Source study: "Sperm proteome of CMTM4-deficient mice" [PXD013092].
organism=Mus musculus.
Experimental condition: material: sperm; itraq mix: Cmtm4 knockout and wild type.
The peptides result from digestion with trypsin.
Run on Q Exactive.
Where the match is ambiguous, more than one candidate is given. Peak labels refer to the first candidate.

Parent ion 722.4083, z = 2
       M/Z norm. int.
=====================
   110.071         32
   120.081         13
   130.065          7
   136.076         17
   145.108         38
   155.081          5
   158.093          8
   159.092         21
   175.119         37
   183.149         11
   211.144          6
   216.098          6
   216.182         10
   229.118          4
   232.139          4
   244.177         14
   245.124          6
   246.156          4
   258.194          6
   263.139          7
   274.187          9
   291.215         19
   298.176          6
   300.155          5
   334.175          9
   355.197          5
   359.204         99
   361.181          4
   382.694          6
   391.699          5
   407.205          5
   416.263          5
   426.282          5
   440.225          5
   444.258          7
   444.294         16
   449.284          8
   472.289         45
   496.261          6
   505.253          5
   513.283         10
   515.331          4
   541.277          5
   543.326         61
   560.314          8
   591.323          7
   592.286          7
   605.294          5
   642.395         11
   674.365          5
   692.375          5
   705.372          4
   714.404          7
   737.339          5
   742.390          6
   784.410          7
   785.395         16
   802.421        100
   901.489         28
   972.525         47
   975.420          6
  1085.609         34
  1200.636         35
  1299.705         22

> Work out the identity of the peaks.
[(175.12, "y_1 +R"), (505.25, "y_4 +GWS"), (592.29, "y_5 +S"), (705.37, "y_6 +L"), (802.42, "y_7 +P"), (901.49, "y_8 +V"), (972.53, "y_9 +A"), (1085.61, "y_10 +I"), (1200.64, "y_11 +D"), (244.18, "b_1 +[iTRAQ4plex]-V"), (359.20, "b_2 +D"), (472.29, "b_3 +I"), (543.33, "b_4 +A"), (642.40, "b_5 +V"), (158.09, "y_1-NH3"), (245.12, "y_2-NH3"), (784.41, "y_7-H2O"), (785.40, "y_7-NH3"), (216.18, "a_1"), (444.29, "a_3"), (515.33, "a_4"), (183.15, "int(PL-CO)"), (211.14, "int(PL)"), (229.12, "int(DI)"), (298.18, "int(PLS)"), (300.16, "int(DIA)"), (355.20, "int(PLSG)"), (541.28, "int(PLSGW)"), (159.09, "W immonium"), (145.11, "intact tag")]

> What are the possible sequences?
[iTRAQ4plex]-VDIAVPLSGWSR
Estimated confidence: 0.99
Close rivals: n/a

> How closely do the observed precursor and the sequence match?
+1.2 ppm, based on a calculated m/z of 722.4075.

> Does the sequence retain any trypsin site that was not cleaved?
It has none.